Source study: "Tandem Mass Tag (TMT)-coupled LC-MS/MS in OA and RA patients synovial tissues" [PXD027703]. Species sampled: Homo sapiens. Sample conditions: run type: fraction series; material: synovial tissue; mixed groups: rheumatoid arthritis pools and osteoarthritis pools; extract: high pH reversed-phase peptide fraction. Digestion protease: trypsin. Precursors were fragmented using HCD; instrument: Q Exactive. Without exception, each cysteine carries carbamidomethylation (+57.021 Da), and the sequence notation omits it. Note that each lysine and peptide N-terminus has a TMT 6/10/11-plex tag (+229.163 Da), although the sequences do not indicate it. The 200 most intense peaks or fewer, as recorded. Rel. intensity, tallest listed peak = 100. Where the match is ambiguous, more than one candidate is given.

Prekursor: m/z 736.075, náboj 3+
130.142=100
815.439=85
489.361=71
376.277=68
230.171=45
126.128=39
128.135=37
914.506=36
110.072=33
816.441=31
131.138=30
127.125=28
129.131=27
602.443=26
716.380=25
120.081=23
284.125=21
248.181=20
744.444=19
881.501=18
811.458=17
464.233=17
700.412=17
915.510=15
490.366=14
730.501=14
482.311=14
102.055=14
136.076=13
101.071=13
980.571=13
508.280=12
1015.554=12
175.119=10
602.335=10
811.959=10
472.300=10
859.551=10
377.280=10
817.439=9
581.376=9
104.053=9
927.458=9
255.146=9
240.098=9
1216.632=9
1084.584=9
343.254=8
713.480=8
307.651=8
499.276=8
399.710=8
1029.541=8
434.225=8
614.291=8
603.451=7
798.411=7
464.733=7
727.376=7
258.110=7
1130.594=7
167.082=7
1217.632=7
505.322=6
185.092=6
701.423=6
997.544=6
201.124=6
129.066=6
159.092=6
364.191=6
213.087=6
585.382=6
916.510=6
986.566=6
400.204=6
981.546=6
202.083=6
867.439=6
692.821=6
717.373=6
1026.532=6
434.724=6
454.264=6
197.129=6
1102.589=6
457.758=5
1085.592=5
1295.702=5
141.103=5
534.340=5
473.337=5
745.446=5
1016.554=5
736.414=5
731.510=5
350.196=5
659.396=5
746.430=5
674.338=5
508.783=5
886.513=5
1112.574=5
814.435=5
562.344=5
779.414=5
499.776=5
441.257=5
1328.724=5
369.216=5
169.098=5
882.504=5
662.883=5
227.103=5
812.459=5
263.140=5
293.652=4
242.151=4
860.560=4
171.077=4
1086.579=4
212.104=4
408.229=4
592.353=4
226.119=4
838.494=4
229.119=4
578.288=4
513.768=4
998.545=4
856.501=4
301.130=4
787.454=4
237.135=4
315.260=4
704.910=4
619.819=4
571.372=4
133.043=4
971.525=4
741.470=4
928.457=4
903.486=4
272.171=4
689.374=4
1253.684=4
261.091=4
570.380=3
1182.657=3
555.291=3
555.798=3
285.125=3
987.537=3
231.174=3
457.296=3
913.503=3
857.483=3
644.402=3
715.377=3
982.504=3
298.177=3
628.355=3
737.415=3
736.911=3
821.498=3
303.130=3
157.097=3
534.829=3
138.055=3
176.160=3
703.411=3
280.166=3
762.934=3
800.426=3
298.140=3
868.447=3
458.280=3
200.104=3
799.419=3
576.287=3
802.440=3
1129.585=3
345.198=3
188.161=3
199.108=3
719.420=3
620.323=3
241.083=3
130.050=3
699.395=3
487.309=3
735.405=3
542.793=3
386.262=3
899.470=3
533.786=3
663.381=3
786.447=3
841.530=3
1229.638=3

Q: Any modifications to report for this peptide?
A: The answer is no.

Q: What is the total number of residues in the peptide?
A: Length: 15 residues.

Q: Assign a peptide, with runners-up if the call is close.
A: LELDDVTSNMEQIIK
How sure: 99%

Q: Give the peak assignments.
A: 101.07 immonium Q; 102.06 immonium E; 104.05 immonium M; 126.13 tag reporter; 127.13 tag reporter; 128.14 tag reporter; 129.13 tag reporter; 130.14 tag reporter; 131.14 tag reporter; 230.17 intact tag; 231.17 intact tag isotope; 303.13 internal TSN; 315.26 a1+; 343.25 b1+; 376.28 y1+; 377.28 y1+ isotope; 472.30 b2+; 489.36 y2+; 490.37 y2+ isotope; 585.38 b3+; 602.44 y3+; 603.45 y3+ isotope; 700.41 b4+; 713.48 y4-NH3+; 730.50 y4+; 731.51 y4+ isotope; 815.44 b5+; 816.44 b5+ isotope; 817.44 b5+ 2nd isotope; 841.53 y5-H2O+; 859.55 y5+; 860.56 y5+ isotope; 886.51 a6+; 914.51 b6+; 915.51 b6+ isotope; 916.51 b6+ 2nd isotope; 997.54 b7-H2O+; 998.55 b7-H2O+ isotope; 1015.55 b7+; 1016.55 b7+ isotope; 1084.58 b8-H2O+; 1085.59 b8-H2O+ isotope; 1102.59 b8+; 1216.63 b9+; 1217.63 b9+ isotope

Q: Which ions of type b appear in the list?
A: b1, b2, b3, b4, b5, b6, b7, b8 and b9.

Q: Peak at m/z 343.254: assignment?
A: m/z 343.254 represents b1+, namely the first residue (L), charge 1+.